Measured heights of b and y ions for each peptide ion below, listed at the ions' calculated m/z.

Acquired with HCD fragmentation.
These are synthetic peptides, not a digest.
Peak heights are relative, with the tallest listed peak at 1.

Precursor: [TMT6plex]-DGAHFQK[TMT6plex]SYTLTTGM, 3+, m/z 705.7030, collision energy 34
150.058 / 0.438 [y1]
207.080 / 0.370 [y2]
305.661 / 1.000 [b4 2+]
308.127 / 0.137 [y3]
345.197 / 0.233 [b1]
379.195 / 0.260 [b5 2+]
402.219 / 0.123 [b2]
409.175 / 0.041 [y4]
443.224 / 0.301 [b6 2+]
473.256 / 0.835 [b3]
610.315 / 0.534 [b4]
621.853 / 0.260 [b7 2+]
665.369 / 0.205 [b8 2+]
746.901 / 0.205 [b9 2+]
757.383 / 0.096 [b5]
797.425 / 0.233 [b10 2+]
853.967 / 0.082 [b11 2+]
885.442 / 0.055 [b6]
904.491 / 0.041 [b12 2+]

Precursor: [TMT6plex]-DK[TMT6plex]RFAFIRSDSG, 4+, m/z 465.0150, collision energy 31
163.071 / 0.090 [y2]
278.098 / 0.010 [y3]
286.857 / 0.200 [b3 3+]
335.880 / 0.020 [b4 3+]
345.197 / 0.430 [b1]
351.731 / 0.050 [b2 2+]
359.559 / 0.050 [b5 3+]
408.582 / 0.060 [b6 3+]
429.782 / 0.010 [b3 2+]
498.310 / 0.020 [b8 3+]
504.954 / 1.000 [y11 3+]
521.231 / 0.060 [y5]
527.321 / 0.030 [b9 3+]
565.663 / 0.030 [b10 3+]
578.299 / 0.040 [y10 2+]
612.369 / 0.020 [b6 2+]
634.315 / 0.090 [y6]
781.384 / 0.090 [y7]
852.421 / 0.040 [y8]
999.489 / 0.030 [y9]

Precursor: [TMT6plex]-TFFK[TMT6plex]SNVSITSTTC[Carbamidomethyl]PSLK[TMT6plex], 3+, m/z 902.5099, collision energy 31
331.218 / 0.060 [b1]
337.226 / 0.090 [y4 2+]
376.276 / 0.390 [y1]
417.241 / 0.080 [y5 2+]
478.286 / 0.050 [b2]
489.360 / 0.120 [y2]
491.810 / 0.050 [b4 2+]
535.326 / 0.050 [b5 2+]
576.392 / 0.090 [y3]
592.347 / 0.220 [b6 2+]
625.355 / 0.030 [b3]
641.882 / 0.320 [b7 2+]
673.445 / 1.000 [y4]
685.398 / 0.630 [b8 2+]
741.940 / 0.390 [b9 2+]
792.464 / 0.450 [b10 2+]
833.475 / 0.410 [y5]
835.980 / 0.250 [b11 2+]
862.458 / 0.030 [y14 2+]
886.503 / 0.230 [b12 2+]
934.523 / 0.290 [y6]
937.027 / 0.240 [b13 2+]
1017.043 / 0.270 [b14 2+]
1035.571 / 0.190 [y7]
1041.088 / 0.040 [y15 2+]
1109.085 / 0.040 [b16 2+]
1122.603 / 0.270 [y8]
1165.627 / 0.030 [b17 2+]
1188.156 / 0.050 [y17 2+]
1223.650 / 0.340 [y9]
1282.756 / 0.070 [b7]
1336.734 / 0.080 [y10]
1369.788 / 0.050 [b8]
1423.766 / 0.110 [y11]
1482.872 / 0.040 [b9]

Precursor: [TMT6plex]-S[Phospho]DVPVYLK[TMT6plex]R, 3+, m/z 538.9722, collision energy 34
175.119 / 0.170 [y1]
266.692 / 0.010 [y2 2+]
323.234 / 0.030 [y3 2+]
397.169 / 0.040 [b1]
404.766 / 0.040 [y4 2+]
454.300 / 0.010 [y5 2+]
502.826 / 0.440 [y6 2+]
512.195 / 0.210 [b2]
552.361 / 1.000 [y7 2+]
609.874 / 0.110 [y8 2+]
611.264 / 0.240 [b3]
720.899 / 0.060 [b8 2+]
807.385 / 0.060 [b5]
808.524 / 0.020 [y4]
970.448 / 0.020 [b6]
1004.645 / 0.020 [y6]

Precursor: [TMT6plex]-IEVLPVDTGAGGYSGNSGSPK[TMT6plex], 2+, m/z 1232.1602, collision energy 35
343.254 / 0.250 [b1]
376.276 / 0.140 [y1]
472.297 / 0.900 [b2]
473.328 / 0.720 [y2]
560.361 / 0.110 [y3]
571.365 / 1.000 [b3]
617.382 / 0.130 [y4]
684.449 / 0.990 [b4]
704.414 / 0.140 [y5]
781.502 / 0.070 [b5]
818.457 / 0.060 [y6]
875.478 / 0.130 [y7]
880.570 / 0.070 [b6]
890.439 / 0.030 [y17 2+]
962.510 / 0.170 [y8]
995.597 / 0.250 [b7]
1096.645 / 0.050 [b8]
1125.574 / 0.070 [y9]
1182.595 / 0.060 [y10]
1224.704 / 0.060 [b10]
1239.617 / 0.150 [y11]
1281.725 / 0.030 [b11]
1310.654 / 0.050 [y12]
1338.747 / 0.020 [b12]
1367.675 / 0.100 [y13]
1468.723 / 0.210 [y14]
1501.810 / 0.030 [b13]
1583.750 / 0.090 [y15]
1588.842 / 0.020 [b14]
1682.818 / 0.020 [y16]
1779.871 / 0.290 [y17]
1892.955 / 0.050 [y18]
1992.024 / 0.030 [y19]

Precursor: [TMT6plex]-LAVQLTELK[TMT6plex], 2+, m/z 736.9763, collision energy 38
343.254 / 0.820 [b1]
376.276 / 0.615 [y1]
414.291 / 1.000 [b2]
489.360 / 0.487 [y2]
513.360 / 0.641 [b3]
618.402 / 0.256 [y3]
641.418 / 0.615 [b4]
719.450 / 0.461 [y4]
754.502 / 0.282 [b5]
832.534 / 0.359 [y5]
855.550 / 0.154 [b6]
960.593 / 0.282 [y6]
984.593 / 0.231 [b7]
1059.661 / 0.205 [y7]
1097.677 / 0.103 [b8]
1130.698 / 0.256 [y8]

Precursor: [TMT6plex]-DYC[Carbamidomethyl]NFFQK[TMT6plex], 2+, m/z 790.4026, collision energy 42
345.197 / 1.000 [b1]
376.276 / 0.430 [y1]
504.334 / 0.250 [y2]
508.260 / 0.280 [b2]
651.403 / 0.200 [y3]
668.291 / 0.300 [b3]
782.334 / 0.510 [b4]
798.471 / 0.100 [y4]
912.514 / 0.050 [y5]
929.402 / 0.240 [b5]
1076.471 / 0.090 [b6]